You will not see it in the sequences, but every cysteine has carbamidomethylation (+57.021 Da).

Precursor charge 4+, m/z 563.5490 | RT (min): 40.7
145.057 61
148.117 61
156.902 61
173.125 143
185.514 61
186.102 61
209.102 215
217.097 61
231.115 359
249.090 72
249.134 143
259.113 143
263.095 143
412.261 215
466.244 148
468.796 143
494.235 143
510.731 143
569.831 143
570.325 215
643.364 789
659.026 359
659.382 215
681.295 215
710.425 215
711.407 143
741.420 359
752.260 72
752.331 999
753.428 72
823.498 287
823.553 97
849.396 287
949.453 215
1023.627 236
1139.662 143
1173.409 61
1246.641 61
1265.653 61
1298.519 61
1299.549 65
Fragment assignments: 752.331: b7-H2O, 643.364: y11 2+, 659.026: y18 3+, 741.420: y13 2+, 823.498: y7, 849.396: b8-H2O, 1023.627: y9, 681.295: b6-H2O, 412.261: y7 2+, 710.425: y6, 468.796: y8 2+, 569.831: y10 2+
Best hit: EFGDLHAPVFDSLIEHLLAK
Posterior probability: 90%
Chemical formula: C105H159N25O30 | Precursor error: -0.7 ppm | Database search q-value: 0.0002

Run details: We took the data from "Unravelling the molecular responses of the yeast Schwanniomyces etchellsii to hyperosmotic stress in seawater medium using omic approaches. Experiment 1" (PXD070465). The proteins had been digested by trypsin. Acquired on TripleTOF 6600+.